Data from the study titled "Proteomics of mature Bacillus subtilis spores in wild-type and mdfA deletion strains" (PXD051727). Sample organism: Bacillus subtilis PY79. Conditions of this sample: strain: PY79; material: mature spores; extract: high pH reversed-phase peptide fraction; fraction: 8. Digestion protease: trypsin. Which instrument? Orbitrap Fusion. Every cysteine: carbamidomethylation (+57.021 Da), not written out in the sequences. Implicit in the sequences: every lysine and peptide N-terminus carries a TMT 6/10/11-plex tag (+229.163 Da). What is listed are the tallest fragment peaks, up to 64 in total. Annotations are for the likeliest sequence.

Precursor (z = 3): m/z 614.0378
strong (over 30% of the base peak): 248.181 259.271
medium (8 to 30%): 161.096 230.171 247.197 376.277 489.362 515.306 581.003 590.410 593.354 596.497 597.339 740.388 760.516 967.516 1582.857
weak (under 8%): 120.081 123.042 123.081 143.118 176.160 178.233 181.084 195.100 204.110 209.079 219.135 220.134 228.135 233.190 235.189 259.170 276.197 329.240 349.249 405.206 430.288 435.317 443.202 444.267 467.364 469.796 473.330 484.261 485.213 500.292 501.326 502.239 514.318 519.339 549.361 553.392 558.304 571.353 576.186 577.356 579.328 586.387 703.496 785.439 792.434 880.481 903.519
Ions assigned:
  376.277 y1 +K
  489.362 y2 +L
  590.410 y3 +T
  703.496 y4 +L
  760.516 y5 +G
  430.288 b2 +SL
  577.356 b3 +F
  740.388 b4 +M(+31.99)
  967.516 b7 +IGG
  549.361 a3
  228.135 int(IGG)
  120.081 F immonium
  230.171 intact tag
Call: SLFM(+31.99)IGGLGLTLK
Match confidence: 90%
Could also be: none close
Mods: dioxidation on M4
Monoisotopic mass: 1839.0945 Da
Mass error: -1.6 ppm
Bond coverage: 9 of 12
Source protein: NADH dehydrogenase-like protein YumB (yumB, O05267)
Species: Bacillus subtilis
Order not fixed by the main ion series: S1-L2, I5-G7